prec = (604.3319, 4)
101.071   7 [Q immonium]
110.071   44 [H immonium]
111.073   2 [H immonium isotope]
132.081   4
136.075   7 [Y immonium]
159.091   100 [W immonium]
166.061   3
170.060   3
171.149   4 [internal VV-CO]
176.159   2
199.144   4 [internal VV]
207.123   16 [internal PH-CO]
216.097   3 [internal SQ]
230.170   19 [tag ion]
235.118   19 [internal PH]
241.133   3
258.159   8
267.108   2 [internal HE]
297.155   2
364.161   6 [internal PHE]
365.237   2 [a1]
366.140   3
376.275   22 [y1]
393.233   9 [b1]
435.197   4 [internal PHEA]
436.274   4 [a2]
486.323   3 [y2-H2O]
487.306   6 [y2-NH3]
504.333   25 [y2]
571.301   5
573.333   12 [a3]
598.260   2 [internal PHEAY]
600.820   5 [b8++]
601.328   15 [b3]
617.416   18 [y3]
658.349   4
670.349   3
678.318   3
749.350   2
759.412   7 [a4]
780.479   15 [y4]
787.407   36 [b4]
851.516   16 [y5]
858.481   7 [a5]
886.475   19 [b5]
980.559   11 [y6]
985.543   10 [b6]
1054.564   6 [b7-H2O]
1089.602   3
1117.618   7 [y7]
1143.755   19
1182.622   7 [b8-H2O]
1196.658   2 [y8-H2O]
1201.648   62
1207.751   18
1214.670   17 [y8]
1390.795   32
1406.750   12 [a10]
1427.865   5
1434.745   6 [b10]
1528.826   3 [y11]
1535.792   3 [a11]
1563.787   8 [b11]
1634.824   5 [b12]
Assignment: [TMT6plex]-YAHWVVSQPHEAYLQK[TMT6plex]
Reliability: high
Lower-ranked matches: nothing close
Modified residues: a TMT 6/10/11-plex tag on the N-terminus and a TMT 6/10/11-plex tag on K16
Formula: C108[13C]8H170N26[15N]2O28
Calculated monoisotopic mass: 2413.2948 Da
Precursor error: +1.5 ppm
Explained intensity: 75%
Residues whose order the peaks leave open: A2-H3, S7-Q8

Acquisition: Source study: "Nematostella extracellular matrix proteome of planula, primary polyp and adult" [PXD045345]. This one is from Nematostella vectensis. Protease: trypsin. Analysis was carried out on Q Exactive.